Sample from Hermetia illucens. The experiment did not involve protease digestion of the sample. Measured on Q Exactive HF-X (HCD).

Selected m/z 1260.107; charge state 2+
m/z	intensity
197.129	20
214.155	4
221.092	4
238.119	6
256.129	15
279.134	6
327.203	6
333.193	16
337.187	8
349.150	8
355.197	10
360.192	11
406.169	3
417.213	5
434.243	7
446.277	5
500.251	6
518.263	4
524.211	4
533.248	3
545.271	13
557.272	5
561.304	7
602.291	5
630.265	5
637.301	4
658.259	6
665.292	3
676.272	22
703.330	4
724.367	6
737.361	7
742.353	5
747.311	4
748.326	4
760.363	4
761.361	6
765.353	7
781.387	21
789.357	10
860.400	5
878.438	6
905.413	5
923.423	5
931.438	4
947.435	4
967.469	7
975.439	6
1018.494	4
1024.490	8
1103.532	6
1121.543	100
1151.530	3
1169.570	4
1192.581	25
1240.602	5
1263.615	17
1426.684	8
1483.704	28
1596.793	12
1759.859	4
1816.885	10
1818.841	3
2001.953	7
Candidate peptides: {"SAPVYGQGYLGYAAPGWGYDIWK": "high"}
Chemical formula: C122H163N27O32; Calculated mass: 2518.1957 Da; Intensity explained: 78%; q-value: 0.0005; Source protein: Uncharacterized protein (HERILL_LOCUS4037, A0A7R8YPM6); Location: 50-72; Species: Hermetia illucens
What each peak is:
mz,ion
197.13,internal PV
221.09,internal YG
238.12,b3-H2O
256.13,b3
327.20,a4
333.19,y2
337.19,b4-H2O
349.15,internal YGQ
355.20,b4
360.19,internal PVY
417.21,internal PVYG
446.28,y3
500.25,b5-H2O
518.26,b5
545.27,internal PVYGQ
557.27,b6-H2O
561.30,y4
602.29,internal PVYGQG
676.27,internal PGWGYD
724.37,y5
742.35,y13(2+)
760.36,b8
781.39,y6
905.41,b9-H2O
923.42,b9
967.47,y7
1018.49,b10-H2O
1024.49,y8
1103.53,y9-H2O
1121.54,y9
1192.58,y10
1263.62,y11
1426.68,y12
1483.70,y13
1596.79,y14
1759.86,y15
1816.89,y16
2001.95,y18